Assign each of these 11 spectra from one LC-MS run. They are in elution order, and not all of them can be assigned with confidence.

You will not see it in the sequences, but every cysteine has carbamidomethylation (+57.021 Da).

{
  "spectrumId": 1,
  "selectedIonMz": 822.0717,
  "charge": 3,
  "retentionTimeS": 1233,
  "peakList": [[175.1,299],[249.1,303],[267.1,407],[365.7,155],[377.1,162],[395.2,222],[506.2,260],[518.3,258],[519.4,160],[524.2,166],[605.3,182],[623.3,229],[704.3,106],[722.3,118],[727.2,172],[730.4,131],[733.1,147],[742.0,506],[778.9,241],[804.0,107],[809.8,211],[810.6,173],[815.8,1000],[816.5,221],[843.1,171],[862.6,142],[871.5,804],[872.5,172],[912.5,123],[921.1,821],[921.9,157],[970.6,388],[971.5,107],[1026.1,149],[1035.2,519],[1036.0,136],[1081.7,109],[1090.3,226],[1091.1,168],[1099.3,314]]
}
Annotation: y1 (175.1) | y6 (730.4) | y6^2+ (365.7) | y14^2+ (742.0) | y16^2+ (843.1) | y17^2+ (871.5) | y18^2+ (921.1) | y19^2+ (970.6) | y20^2+ (1035.2) | y21^2+ (1099.3) | y22^3+ (778.9) | b2 (267.1) | b3 (395.2) | b4 (524.2) | b5 (623.3) | b6 (722.3) | b16^2+ (809.8) | y17-H2O^2+ (862.6) | y20-H2O^2+ (1026.1) | b2-H2O (249.1) | b3-H2O (377.1) | b4-H2O (506.2) | b5-H2O (605.3) | b6-H2O (704.3) | y21^3+ or y14-H2O^2+ (733.1) | y18-NH3^2+ or y18-H2O^2+ (912.5) | prec-H2O^3+ (815.8)
Interpretation: EHQEVVGSDGSHVGTVDKVRGDR selected as M+1
Probability: 99%

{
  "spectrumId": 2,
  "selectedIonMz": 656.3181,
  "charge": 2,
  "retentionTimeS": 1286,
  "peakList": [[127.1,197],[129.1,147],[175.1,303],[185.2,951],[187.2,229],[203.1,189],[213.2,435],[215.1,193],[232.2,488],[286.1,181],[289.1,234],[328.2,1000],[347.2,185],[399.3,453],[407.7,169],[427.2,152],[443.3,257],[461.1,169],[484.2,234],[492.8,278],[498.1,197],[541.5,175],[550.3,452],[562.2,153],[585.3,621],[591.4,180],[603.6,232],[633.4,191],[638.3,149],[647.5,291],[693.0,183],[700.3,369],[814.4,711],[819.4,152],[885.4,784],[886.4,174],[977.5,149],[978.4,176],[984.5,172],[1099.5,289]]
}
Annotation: y1 (175.1) | y2 (232.2) | y3 (347.2) | y4 (484.2) | y5 (585.3) | y6 (700.3) | y7 (814.4) | y7^2+ (407.7) | y8 (885.4) | y8^2+ (443.3) | y9 (984.5) | y9^2+ (492.8) | y10 (1099.5) | y10^2+ (550.3) | b2 (213.2) | b3 (328.2) | b4 (427.2) | y2-NH3 (215.1) | a2 (185.2) | a4 (399.3) | prec-H2O^2+ (647.5) | y8 isotope (886.4)
Interpretation: LVDVANN(deam)THDGR
Probability: 98%

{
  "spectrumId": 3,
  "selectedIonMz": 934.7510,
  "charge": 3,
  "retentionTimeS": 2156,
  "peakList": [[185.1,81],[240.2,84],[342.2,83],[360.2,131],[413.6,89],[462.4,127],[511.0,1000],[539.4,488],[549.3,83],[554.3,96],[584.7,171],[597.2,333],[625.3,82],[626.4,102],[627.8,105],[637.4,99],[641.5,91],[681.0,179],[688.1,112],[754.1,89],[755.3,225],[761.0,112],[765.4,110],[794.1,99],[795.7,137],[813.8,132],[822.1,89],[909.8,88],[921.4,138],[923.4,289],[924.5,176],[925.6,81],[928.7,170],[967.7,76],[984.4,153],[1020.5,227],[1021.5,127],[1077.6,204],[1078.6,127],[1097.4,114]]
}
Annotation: y4 (360.2) | y6 (554.3) | y9 (755.3) | y11 (923.4) | y11^2+ (462.4) | y12 (1020.5) | y12^2+ (511.0) | y13 (1077.6) | y13^2+ (539.4) | y20^2+ (909.8) | b6 (625.3) | b9 (984.4) | b10 (1097.4) | b10^2+ (549.3) | b11^2+ (584.7) | y4-H2O (342.2) | y14^2+ or a6 (597.2) | b12^2+ or y7 (641.5) | y17^2+ or b14-H2O^2+ (761.0) | prec-H2O^3+ (928.7) | y11 isotope (924.5) | y12 isotope (1021.5) | y13 isotope (1078.6)
Interpretation: TEADHAEDDIAIEQADGPPAGGSGHGGAR selected as M+1
Probability: 98%

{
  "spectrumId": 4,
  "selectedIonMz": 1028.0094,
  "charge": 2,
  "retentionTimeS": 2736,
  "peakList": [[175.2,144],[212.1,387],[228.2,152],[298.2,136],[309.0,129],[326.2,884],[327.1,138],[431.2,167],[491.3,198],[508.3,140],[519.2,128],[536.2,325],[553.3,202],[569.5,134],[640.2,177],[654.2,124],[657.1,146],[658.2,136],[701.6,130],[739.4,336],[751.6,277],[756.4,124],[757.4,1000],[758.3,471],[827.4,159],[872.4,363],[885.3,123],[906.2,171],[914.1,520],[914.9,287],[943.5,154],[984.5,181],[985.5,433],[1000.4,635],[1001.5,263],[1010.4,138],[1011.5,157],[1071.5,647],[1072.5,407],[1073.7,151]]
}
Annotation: y1 (175.2) | y4 (431.2) | y7 (757.4) | y8 (872.4) | y9 (943.5) | y10 (1000.4) | y11 (1071.5) | y15^2+ (751.6) | y18^2+ (914.1) | b5 (553.3) | y7-H2O (739.4) | b2 or y2-H2O (228.2) | b5-NH3 or y11^2+ (536.2) | y7 isotope (758.3) | y10 isotope (1001.5) | y11 isotope (1072.5)
Interpretation: LNPNNPYAVAGADPTQNAAR selected as M+1
Probability: 90%

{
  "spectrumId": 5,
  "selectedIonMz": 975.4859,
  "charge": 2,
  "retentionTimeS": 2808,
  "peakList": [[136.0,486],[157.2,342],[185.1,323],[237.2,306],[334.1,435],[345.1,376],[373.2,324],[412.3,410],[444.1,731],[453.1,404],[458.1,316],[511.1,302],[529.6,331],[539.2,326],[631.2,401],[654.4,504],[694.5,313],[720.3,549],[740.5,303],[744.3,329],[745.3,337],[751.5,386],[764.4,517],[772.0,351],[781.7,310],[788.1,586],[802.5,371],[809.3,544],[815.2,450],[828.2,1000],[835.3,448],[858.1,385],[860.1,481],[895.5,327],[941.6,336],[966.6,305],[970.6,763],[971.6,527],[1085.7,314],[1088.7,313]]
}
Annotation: y8 (745.3) | y9 (802.5) | y11 (970.6) | y12 (1085.7) | b2 (185.1) | b5 (458.1) | b7 (720.3) | b6-H2O (539.2) | a2 (157.2) | immonium Y (136.0) | y11 isotope (971.6)
Interpretation: IASADVYGSDPAGGNATAIAK selected as M+1
Probability: 90%

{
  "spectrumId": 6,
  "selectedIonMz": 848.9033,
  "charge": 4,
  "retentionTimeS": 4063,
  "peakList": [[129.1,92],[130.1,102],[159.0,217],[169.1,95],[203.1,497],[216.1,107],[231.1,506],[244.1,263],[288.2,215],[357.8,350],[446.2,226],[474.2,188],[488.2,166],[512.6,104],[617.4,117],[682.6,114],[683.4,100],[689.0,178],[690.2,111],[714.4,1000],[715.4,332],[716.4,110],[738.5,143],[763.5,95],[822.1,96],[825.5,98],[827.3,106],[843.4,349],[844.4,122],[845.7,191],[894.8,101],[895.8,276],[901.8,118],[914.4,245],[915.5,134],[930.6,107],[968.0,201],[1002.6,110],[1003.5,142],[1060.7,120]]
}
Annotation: y5 (488.2) | y6 (617.4) | y7 (714.4) | y7^2+ (357.8) | y8 (843.4) | y9 (914.4) | y20^2+ (1060.7) | b2 (231.1) | b3 (288.2) | b4 (474.2) | b16^2+ (827.3) | y1-H2O (129.1) | y1-NH3 (130.1) | a2 (203.1) | a4 (446.2) | immonium W (159.0) | y7 isotope (715.4) | y8 isotope (844.4) | y9 isotope (915.5)
Interpretation: TEGWSEPVESVAADGHHYIVANQAEPENGGIK selected as M+1
Probability: 85%
Other candidates: another sequence or form, 15%

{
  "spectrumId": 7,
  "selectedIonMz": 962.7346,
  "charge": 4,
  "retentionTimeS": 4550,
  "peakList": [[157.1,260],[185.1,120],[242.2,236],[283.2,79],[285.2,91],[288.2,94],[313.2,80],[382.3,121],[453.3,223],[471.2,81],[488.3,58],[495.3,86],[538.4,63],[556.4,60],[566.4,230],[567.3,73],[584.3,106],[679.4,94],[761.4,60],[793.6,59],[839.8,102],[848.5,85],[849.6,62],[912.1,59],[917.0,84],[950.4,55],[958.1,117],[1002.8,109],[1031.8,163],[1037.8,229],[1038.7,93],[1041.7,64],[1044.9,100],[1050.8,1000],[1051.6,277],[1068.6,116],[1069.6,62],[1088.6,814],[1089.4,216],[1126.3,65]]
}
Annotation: y2 (288.2) | y4 (488.3) | y6 (761.4) | y7 (848.5) | y9 (1068.6) | y21^2+ (1037.8) | y27^3+ (917.0) | y30^3+ (1002.8) | y31^3+ (1031.8) | y32^3+ (1050.8) | y33^3+ (1088.6) | y34^3+ (1126.3) | b2 (185.1) | b3 (242.2) | b4 (313.2) | b6 (471.2) | b6-H2O (453.3) | b7-H2O (566.4) | b8-H2O (679.4) | a4 (285.2) | a7 (556.4) | a2 or y1-H2O (157.1) | prec-H2O^4+ (958.1) | b7-H2O isotope (567.3) | y9 isotope (1069.6)
Interpretation: ALGAGTIIGSGTVSNRDSDGGPGKPVAEGGVGYSCLAELR selected as M+2
Probability: 90%

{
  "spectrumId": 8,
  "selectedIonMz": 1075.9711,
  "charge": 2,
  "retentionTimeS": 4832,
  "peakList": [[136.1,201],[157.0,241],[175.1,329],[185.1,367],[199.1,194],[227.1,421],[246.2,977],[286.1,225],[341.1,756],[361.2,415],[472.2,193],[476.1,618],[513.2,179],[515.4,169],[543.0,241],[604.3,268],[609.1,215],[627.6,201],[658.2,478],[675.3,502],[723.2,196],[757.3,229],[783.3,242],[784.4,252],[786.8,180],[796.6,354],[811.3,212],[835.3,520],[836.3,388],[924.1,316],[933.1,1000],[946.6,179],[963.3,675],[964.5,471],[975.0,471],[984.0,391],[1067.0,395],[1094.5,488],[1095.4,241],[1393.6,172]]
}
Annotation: y1 (175.1) | y2 (246.2) | y3 (361.2) | y4 (476.1) | y5 (604.3) | y6 (675.3) | y7 (835.3) | y8 (963.3) | y9 (1094.5) | y12 (1393.6) | y16^2+ (933.1) | b2 (185.1) | b3 (286.1) | b7 (757.3) | b8-NH3 (811.3) | a2 or y1-H2O (157.0) | y8 isotope (964.5) | y9 isotope (1095.4)
Interpretation: LATPENMADLMQCAQDDAR selected as M+1
Probability: 99%

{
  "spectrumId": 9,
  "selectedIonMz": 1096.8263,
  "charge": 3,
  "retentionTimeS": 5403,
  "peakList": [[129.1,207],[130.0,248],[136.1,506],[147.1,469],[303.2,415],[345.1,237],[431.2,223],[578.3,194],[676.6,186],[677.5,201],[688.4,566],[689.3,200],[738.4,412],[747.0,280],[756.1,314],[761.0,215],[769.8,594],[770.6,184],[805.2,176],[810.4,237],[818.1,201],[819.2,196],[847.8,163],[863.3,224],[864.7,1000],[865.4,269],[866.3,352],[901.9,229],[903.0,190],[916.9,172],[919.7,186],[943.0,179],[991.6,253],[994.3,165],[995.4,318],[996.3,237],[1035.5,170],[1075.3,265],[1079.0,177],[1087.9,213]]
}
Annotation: y1 (147.1) | y3 (303.2) | y4 (431.2) | y5 (578.3) | y6 (738.4) | y7 (866.3) | y8 (995.4) | b12^2+ (688.4) | b13^2+ (769.8) | y1-H2O (129.1) | y1-NH3 (130.0) | b14-H2O^2+ (810.4) | b16-NH3^2+ or b16-H2O^2+ (916.9) | immonium Y (136.1) | y8 isotope (996.3)
Interpretation: ATNEVSHWDGYDYVLVNDDVEQCFQGVK selected as M+1
Probability: 90%

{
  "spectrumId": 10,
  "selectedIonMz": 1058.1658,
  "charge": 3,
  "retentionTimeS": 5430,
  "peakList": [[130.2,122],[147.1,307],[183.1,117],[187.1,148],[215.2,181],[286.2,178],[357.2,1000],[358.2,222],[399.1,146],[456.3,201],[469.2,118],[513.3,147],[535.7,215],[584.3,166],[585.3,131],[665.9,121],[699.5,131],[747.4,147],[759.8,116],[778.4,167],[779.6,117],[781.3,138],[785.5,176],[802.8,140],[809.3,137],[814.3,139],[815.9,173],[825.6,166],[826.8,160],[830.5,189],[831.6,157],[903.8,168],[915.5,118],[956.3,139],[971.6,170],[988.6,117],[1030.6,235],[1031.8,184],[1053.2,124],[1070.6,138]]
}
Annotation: y1 (147.1) | y3 (357.2) | y4 (456.3) | y5 (513.3) | y6 (584.3) | y8 (830.5) | y10 (1030.6) | y16^2+ (802.8) | b16^2+ (785.5) | y20-H2O^2+ (988.6) | b2-H2O (183.1) | y7 or b14^2+ (699.5) | y3 isotope (358.2) | y10 isotope (1031.8)
Interpretation: VTSDITESN(deam)GSSSMATVCGGSLSLMDAGVPLK
Probability: 50%
Other candidates: VTSDITESNGSSSMATVCGGSLSLMDAGVPLK selected as M+1, 40%
Either deamidation, or the instrument picked a heavier isotope.

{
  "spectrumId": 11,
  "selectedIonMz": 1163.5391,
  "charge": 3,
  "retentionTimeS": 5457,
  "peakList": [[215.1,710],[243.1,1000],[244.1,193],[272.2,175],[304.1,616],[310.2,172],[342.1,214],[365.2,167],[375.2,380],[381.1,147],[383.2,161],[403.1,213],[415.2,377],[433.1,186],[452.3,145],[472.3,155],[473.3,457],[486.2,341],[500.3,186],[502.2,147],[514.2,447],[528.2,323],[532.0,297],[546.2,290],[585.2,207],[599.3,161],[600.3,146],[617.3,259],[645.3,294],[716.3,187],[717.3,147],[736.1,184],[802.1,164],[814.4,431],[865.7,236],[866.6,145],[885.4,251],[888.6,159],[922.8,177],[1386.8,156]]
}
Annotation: y2 (310.2) | y3 (473.3) | y5 (717.3) | y6 (814.4) | y7 (885.4) | y15^2+ (865.7) | y16^2+ (922.8) | y26^2+ (1386.8) | b2 (243.1) | b5 (546.2) | b6 (645.3) | b7 (716.3) | b5-H2O (528.2) | a2 (215.1) | a6 (617.3)
Interpretation: IEMGDVAGGNAELSSVIDQMNASGQKAPEDYYK selected as M+1
Probability: 90%

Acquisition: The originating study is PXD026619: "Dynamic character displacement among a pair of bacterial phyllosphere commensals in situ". The study covers Rhizobium sp. Leaf68 and Sphingomonas sp. Leaf257. Protein digestion was performed with trypsin. Tandem mass spectra were obtained on Orbitrap Fusion by means of HCD fragmentation. Expect fragment mass errors of up to 0.5 m/z.